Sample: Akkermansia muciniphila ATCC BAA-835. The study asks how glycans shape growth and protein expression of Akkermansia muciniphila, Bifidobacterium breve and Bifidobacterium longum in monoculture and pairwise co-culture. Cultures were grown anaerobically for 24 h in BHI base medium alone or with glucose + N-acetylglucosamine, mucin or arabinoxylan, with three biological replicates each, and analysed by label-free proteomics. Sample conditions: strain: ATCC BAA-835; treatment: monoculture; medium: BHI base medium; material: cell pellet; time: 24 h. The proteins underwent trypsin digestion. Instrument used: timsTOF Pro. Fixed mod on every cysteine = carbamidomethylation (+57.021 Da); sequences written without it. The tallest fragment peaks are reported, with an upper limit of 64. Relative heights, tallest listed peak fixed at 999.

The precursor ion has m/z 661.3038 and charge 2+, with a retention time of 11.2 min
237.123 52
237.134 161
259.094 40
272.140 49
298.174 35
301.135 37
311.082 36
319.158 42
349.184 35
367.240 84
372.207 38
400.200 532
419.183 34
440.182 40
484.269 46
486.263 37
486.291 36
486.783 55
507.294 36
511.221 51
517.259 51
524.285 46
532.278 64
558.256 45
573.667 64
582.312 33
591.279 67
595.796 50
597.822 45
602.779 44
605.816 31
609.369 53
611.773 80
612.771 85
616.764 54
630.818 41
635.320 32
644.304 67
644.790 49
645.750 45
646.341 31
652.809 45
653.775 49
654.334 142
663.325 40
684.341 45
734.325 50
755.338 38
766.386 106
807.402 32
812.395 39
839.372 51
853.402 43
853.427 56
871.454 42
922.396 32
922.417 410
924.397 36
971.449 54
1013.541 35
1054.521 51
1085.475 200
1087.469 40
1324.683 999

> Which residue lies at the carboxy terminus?
Lysine, i.e. K.

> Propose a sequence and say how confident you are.
  VHYPEETFGDK - firm, 99%

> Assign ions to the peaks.
* 237.134 = b2
* 319.158 = y3
* 372.207 = a3
* 400.200 = b3
* 611.773 = y10++
* 755.338 = b6
* 922.417 = y8
* 1085.475 = y9

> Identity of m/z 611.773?
Peak at m/z 611.773, assigned y10++: the last 10 residues (HYPEETFGDK), charge 2+.

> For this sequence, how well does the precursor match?
Since the calculated m/z is 661.3066, the error works out to -4.2 ppm.

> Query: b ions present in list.
b2, b3 and b6.